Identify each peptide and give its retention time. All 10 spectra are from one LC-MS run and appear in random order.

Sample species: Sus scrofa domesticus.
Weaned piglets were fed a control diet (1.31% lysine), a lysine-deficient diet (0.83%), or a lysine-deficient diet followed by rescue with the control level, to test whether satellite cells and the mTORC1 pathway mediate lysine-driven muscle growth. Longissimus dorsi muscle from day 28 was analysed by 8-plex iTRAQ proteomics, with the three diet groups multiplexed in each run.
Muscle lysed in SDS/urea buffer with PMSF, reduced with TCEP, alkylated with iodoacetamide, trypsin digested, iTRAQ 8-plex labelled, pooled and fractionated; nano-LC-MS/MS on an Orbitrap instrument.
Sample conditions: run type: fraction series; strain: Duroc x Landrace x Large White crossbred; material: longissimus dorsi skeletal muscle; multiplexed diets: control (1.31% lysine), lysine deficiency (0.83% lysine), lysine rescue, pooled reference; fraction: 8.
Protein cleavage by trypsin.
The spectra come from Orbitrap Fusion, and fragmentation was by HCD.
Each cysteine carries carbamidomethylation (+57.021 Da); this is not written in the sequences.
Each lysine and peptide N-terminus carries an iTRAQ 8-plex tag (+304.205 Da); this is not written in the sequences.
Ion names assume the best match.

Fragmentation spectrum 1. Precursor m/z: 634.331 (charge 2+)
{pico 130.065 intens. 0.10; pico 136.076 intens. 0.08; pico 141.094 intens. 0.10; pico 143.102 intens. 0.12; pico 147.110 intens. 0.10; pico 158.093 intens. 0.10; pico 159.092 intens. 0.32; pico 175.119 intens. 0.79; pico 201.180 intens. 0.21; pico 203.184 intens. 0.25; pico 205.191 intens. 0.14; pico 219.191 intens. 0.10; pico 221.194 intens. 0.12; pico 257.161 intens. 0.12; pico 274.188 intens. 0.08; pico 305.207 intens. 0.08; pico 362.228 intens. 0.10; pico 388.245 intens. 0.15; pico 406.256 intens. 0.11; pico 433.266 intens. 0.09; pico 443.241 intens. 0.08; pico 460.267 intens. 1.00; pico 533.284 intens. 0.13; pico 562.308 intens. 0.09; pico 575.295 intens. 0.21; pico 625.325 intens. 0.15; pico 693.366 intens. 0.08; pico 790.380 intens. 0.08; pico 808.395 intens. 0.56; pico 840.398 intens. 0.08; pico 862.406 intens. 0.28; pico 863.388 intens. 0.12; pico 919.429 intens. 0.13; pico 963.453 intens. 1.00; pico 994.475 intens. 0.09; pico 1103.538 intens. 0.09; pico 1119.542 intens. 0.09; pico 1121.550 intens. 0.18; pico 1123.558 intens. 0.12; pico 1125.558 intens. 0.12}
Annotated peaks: 175.12 = y1+, 274.19 = y2+, 460.27 = y3+, 575.30 = y4+, 862.41 = y7+, 693.37 = b4+, 808.40 = b5+, 994.48 = b6+, 158.09 = y1-NH3+, 257.16 = y2-NH3+, 443.24 = y3-NH3+, 625.33 = precursor-H2O++, 159.09 = immonium W
Call: TGTEDWVR, confident
Eluted at 35.2 min

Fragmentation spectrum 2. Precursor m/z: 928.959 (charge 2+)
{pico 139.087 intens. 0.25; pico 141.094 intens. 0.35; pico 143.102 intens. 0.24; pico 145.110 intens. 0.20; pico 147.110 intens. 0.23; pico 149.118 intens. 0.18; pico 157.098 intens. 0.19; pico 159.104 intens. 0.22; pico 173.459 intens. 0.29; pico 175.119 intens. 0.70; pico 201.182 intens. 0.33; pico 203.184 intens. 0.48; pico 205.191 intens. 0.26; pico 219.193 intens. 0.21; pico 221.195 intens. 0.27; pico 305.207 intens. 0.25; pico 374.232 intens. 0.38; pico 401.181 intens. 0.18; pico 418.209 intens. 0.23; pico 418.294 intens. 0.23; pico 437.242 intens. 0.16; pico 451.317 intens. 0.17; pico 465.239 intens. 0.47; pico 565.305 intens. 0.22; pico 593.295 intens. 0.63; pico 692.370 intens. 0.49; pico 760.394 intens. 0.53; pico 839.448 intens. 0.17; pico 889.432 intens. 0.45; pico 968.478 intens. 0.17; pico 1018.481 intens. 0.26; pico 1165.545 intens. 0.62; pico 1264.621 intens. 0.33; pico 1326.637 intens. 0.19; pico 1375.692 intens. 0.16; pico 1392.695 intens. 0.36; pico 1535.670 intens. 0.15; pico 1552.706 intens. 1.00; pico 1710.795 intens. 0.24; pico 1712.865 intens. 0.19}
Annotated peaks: 175.12 = y1+, 418.21 = y4+, 760.39 = y7+, 889.43 = y8+, 1018.48 = y9+, 1165.55 = y10+, 1264.62 = y11+, 1392.70 = y12+, 465.24 = b1+, 593.30 = b2+, 692.37 = b3+, 839.45 = b4+, 968.48 = b5+, 1326.64 = b8+, 401.18 = y4-NH3+, 437.24 = a1+, 565.31 = a2+
Call: CQVFEETQIGGER, confident
Eluted at 47.4 min

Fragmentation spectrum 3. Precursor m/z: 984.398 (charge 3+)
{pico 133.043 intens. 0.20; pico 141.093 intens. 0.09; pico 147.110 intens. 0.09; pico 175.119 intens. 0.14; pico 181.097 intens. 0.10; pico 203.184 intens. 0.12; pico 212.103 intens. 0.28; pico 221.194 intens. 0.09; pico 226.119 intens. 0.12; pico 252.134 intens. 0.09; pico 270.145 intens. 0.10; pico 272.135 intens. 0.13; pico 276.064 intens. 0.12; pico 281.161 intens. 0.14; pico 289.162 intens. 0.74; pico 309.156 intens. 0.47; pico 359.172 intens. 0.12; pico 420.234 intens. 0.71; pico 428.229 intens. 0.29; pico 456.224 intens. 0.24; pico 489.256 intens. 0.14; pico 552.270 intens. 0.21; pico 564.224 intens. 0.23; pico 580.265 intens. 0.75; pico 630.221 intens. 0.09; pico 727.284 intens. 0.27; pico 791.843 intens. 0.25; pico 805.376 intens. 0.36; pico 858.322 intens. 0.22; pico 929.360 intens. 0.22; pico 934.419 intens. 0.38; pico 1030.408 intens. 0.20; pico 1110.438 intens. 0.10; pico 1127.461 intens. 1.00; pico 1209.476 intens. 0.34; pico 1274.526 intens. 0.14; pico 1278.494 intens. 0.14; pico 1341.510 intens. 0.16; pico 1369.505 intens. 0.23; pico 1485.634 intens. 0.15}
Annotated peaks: 175.12 = y1+, 289.16 = y2+, 564.22 = y4+, 727.28 = y5+, 858.32 = y6+, 929.36 = y7+, 1030.41 = y8+, 1127.46 = y9+, 1274.53 = y10+, 1485.63 = y12+, 791.84 = y13++, 420.23 = b1+, 580.27 = b2+, 805.38 = b4+, 934.42 = b5+, 1209.48 = b7+, 1369.51 = b8+, 272.14 = y2-NH3+, 1110.44 = y9-NH3+, 552.27 = a2+, 1341.51 = a8+, 212.10 = internal PN, 226.12 = internal PQ, 252.13 = internal PTA-H2O, 270.15 = internal PTA, 276.06 = internal CD, 309.16 = internal PPN, 359.17 = internal PNF, 456.22 = internal PPNF, 630.22 = internal PQECD, 133.04 = immonium C(cam)
Call: DCPQECDCPPNFPTAMYCDNR, confident
Eluted at 53.2 min

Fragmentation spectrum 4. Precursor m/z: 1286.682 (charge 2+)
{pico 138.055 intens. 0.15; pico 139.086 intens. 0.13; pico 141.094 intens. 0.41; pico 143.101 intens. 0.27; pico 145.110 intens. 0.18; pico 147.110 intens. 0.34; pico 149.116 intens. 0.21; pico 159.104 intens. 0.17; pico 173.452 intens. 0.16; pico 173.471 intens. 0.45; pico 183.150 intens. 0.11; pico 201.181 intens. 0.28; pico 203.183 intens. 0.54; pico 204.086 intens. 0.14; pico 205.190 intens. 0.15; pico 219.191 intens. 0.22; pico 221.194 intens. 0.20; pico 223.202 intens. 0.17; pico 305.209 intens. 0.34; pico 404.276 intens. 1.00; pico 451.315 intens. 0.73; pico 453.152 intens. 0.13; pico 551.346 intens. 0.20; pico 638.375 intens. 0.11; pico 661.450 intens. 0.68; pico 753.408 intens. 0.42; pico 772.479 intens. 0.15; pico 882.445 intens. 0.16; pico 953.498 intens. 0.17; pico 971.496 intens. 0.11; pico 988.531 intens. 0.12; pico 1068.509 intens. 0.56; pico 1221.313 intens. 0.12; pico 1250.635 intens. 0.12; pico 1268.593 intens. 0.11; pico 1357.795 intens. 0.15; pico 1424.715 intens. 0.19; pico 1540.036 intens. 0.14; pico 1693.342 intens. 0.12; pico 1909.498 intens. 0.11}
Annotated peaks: 451.32 = y1+, 661.45 = y3+, 404.28 = b1+, 551.35 = b2+, 638.38 = b3+, 753.41 = b4+, 882.45 = b5+, 1068.51 = b7+, 1424.72 = b11+, 772.48 = y4-NH3+, 305.21 = intact tag
Call: VFSDEADLSGVTEEQPLK, confident
Eluted at 59.7 min

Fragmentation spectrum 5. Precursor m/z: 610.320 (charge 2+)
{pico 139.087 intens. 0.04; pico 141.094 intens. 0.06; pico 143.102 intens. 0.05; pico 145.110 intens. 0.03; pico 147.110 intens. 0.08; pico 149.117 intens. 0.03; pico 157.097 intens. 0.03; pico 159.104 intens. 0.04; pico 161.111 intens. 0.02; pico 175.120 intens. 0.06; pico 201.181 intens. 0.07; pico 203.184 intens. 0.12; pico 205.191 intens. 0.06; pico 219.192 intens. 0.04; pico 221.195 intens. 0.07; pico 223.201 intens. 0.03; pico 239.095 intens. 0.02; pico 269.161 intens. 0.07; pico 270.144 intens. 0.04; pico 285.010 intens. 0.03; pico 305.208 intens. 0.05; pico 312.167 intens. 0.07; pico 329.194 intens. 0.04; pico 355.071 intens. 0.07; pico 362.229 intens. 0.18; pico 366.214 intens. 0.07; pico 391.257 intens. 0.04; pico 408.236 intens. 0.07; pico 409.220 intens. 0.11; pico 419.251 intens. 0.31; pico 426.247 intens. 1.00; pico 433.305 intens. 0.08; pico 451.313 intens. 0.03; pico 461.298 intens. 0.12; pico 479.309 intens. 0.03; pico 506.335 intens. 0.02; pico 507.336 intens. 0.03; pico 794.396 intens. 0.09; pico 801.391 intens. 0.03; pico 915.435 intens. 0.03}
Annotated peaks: 175.12 = y1+, 329.19 = y3+, 426.25 = y4+, 801.39 = y7+, 419.25 = b1+, 794.40 = b4+, 312.17 = y3-NH3+, 408.24 = y4-H2O+, 409.22 = y4-NH3+, 391.26 = a1+
Call: NPYDPPGR, fairly confident
Eluted at 24.4 min

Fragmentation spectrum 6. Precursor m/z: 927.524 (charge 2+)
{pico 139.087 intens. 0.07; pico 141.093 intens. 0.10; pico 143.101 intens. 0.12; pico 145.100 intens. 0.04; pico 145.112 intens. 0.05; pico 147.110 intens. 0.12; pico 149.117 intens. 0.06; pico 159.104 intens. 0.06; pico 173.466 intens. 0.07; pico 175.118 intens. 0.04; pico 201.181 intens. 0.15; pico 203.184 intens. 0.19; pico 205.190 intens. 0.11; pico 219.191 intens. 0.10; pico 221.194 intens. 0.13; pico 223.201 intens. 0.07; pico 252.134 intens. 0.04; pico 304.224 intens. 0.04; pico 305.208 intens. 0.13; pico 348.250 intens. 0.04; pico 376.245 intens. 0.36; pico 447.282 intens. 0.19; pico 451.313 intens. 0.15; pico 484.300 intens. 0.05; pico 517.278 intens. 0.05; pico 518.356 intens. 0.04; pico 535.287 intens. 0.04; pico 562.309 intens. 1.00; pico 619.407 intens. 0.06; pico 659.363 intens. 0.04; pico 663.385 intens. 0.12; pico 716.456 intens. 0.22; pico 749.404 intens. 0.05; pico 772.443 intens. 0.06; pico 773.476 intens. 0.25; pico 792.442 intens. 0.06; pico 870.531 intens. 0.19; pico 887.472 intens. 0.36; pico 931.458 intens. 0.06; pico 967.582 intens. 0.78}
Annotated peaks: 451.31 = y1+, 619.41 = y3+, 716.46 = y4+, 773.48 = y5+, 870.53 = y6+, 967.58 = y7+, 484.30 = y7++, 376.25 = b1+, 447.28 = b2+, 562.31 = b3+, 659.36 = b4+, 772.44 = b5+, 887.47 = b6+, 348.25 = a1+, 252.13 = internal PPG, 305.21 = intact tag
Call: AADPIDPPGPPAK, confident
Eluted at 39.6 min

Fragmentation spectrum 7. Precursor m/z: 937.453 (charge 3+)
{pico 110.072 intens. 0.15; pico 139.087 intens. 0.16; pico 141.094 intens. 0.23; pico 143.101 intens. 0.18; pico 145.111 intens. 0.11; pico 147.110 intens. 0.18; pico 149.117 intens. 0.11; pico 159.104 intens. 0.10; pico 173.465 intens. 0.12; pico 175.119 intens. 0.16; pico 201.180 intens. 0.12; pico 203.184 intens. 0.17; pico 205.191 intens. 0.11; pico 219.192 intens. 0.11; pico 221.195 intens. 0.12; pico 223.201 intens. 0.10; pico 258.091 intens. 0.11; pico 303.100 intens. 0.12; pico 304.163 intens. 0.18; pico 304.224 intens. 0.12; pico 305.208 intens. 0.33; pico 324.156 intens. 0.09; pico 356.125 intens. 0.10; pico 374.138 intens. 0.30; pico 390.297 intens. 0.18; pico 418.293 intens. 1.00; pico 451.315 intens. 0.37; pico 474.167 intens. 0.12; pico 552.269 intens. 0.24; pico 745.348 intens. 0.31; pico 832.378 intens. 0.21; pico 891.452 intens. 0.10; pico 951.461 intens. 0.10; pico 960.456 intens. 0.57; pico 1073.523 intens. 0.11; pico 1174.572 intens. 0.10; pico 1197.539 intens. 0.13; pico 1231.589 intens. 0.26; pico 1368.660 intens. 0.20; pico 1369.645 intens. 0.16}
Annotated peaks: 175.12 = y1+, 304.16 = y2+, 745.35 = y7+, 832.38 = y8+, 960.46 = y9+, 1073.52 = y10+, 1174.57 = y11+, 1231.59 = y12+, 1368.66 = y13+, 418.29 = b1+, 891.45 = b5+, 951.46 = y18-H2O++, 390.30 = a1+, 258.09 = internal PC, 324.16 = internal EPP, 474.17 = internal PCSE, 552.27 = internal PPEID, 110.07 = immonium H
Call: IPCSEPPEIDHGTIQSPGSAEER, confident
Eluted at 44.1 min

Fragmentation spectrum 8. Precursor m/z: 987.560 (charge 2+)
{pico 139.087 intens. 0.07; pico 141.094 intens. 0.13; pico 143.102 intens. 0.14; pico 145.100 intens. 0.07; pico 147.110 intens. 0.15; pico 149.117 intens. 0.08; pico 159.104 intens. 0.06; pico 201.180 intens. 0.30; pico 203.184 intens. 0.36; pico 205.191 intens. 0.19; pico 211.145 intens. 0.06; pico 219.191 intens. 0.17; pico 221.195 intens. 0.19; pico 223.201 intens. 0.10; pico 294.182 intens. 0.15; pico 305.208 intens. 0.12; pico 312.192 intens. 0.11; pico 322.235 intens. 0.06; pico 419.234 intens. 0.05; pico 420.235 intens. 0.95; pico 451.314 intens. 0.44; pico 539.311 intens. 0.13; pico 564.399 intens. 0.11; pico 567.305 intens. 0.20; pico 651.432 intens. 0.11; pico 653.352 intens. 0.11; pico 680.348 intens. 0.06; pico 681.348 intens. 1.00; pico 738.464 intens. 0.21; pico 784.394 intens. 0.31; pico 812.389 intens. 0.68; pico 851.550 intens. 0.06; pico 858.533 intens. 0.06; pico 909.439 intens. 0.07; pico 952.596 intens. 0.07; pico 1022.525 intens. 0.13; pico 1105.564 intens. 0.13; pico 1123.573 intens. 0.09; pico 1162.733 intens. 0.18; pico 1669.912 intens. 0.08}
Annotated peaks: 451.31 = y1+, 564.40 = y2+, 651.43 = y3+, 738.46 = y4+, 851.55 = y5+, 952.60 = y6+, 1162.73 = y8+, 420.24 = b1+, 567.31 = b2+, 681.35 = b3+, 812.39 = b4+, 909.44 = b5+, 1022.53 = b6+, 1123.57 = b7+, 1105.56 = b7-H2O+, 539.31 = a2+, 653.35 = a3+, 784.39 = a4+, 211.15 = internal PL, 294.18 = internal PLT-H2O, 312.19 = internal PLT
Call: DFNMPLTISSLK, confident
Eluted at 62.7 min

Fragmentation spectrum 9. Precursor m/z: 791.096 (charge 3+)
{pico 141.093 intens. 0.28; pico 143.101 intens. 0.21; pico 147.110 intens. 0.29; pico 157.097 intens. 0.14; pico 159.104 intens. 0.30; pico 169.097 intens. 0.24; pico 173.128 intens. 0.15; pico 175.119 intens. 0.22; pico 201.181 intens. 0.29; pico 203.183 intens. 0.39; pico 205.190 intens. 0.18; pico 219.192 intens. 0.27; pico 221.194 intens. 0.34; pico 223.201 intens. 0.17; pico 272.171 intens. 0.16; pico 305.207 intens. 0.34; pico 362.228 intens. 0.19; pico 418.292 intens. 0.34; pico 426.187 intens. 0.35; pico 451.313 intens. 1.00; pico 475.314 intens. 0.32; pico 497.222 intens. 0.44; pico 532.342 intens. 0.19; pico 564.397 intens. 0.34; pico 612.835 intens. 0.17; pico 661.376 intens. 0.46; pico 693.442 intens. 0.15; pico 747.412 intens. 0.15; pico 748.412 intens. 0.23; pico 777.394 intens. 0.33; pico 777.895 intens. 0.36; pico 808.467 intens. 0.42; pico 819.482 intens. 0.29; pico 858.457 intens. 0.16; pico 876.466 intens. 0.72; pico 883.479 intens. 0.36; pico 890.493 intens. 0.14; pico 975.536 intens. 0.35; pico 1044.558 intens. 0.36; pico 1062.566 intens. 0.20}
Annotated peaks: 451.31 = y1+, 564.40 = y2+, 693.44 = y3+, 808.47 = y4+, 362.23 = b1+, 475.31 = b2+, 532.34 = b3+, 661.38 = b4+, 748.41 = b5+, 876.47 = b6+, 975.54 = b7+, 1062.57 = b8+, 858.46 = b6-H2O+, 1044.56 = b8-H2O+
Call: GLGESQVSLSSDVDELK, confident
Eluted at 55.2 min

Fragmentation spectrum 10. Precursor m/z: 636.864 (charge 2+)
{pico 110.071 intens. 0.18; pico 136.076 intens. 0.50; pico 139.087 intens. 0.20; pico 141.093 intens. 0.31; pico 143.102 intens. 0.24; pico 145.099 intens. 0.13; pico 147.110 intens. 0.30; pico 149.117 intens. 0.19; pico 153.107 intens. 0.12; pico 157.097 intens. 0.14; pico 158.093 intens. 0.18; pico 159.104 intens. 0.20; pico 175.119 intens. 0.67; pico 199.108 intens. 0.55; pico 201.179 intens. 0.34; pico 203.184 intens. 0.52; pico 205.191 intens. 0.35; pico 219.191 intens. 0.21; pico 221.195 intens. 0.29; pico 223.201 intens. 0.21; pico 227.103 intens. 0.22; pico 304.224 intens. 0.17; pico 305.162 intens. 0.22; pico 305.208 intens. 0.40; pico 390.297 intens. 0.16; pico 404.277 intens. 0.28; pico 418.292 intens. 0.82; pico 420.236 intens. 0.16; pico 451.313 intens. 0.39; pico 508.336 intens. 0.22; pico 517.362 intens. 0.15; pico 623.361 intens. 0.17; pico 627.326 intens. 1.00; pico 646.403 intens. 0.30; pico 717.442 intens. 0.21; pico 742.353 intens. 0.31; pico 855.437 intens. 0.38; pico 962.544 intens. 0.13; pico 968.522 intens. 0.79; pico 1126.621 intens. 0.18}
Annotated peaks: 175.12 = y1+, 627.33 = y5+, 742.35 = y6+, 855.44 = y7+, 646.40 = b3+, 717.44 = b4+, 158.09 = y1-NH3+, 305.16 = y2-NH3+, 136.08 = immonium Y
Call: LIDAYAFR, confident
Eluted at 58.7 min